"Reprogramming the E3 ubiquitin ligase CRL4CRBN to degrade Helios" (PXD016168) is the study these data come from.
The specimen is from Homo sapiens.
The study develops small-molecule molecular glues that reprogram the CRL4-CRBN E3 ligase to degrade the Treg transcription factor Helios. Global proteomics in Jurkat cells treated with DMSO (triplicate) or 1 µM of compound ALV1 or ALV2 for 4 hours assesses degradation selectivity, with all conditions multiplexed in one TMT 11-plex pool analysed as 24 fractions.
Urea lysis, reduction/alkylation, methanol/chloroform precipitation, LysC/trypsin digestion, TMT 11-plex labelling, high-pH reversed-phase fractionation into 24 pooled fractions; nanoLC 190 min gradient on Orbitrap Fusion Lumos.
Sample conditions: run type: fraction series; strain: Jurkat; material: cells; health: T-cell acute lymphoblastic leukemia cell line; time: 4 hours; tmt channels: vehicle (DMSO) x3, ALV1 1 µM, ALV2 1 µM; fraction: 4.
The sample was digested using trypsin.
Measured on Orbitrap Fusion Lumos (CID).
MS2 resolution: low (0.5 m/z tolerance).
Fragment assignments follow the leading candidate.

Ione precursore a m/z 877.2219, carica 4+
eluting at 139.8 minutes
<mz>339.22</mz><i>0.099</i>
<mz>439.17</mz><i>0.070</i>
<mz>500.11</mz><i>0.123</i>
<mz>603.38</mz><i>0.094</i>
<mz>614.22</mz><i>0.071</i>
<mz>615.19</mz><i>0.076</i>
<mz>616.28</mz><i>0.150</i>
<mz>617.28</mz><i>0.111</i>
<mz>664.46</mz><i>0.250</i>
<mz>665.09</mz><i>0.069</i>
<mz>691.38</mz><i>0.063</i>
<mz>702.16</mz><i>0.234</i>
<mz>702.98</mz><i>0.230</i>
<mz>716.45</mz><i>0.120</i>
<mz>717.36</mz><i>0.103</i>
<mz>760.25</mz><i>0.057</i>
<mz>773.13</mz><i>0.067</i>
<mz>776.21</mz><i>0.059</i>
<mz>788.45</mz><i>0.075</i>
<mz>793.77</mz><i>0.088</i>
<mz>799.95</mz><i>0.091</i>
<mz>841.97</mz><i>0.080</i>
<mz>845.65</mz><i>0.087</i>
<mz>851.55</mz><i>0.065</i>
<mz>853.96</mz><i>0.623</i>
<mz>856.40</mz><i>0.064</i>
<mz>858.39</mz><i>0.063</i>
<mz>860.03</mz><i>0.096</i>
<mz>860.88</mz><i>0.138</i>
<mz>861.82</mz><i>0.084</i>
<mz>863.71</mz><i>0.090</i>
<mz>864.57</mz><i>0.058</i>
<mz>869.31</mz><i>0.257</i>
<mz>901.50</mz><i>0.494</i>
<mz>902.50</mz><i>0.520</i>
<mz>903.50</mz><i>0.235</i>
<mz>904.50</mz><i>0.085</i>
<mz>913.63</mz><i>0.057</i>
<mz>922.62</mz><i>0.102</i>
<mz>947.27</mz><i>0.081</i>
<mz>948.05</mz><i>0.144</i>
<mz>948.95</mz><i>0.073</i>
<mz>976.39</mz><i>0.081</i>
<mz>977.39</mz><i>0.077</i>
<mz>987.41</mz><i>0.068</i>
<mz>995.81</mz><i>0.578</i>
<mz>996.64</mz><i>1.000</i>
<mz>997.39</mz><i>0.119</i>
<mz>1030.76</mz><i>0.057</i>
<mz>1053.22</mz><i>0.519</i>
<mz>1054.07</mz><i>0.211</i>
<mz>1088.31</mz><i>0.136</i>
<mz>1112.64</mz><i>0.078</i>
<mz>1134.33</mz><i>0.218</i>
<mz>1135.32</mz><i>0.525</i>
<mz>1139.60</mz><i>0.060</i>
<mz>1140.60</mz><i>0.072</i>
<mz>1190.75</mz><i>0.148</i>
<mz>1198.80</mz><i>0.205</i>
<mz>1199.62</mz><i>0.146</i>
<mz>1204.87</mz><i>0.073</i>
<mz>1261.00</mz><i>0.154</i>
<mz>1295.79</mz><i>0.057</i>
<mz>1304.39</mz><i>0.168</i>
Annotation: y18^2+ (947.27) | y19^2+ (995.81) | y21^2+ (1134.33) | y24^3+ (869.31) | b3 (603.38) | b4 (716.45) | b6 (901.50) | b16^2+ (997.39) | y16-18^2+ (853.96) | y20^3+ or b10^2+ (702.16)
Possible sequences:
1. [TMT6plex]-YPLLGQPLQYNPPAVLHGHIPNQQGQPGSR - 90%
Chemical formula: C156[13C]4H246N45[15N]O43
Mass error: +0.1 ppm
Explained intensity: 27%
Bonds covered: 7 of 29
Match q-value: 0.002
Taxon: Homo sapiens
Order taken from the database: Y1-L3, G5-Q6, P7-Q9, Y10-N11, P13-L16, H17-R30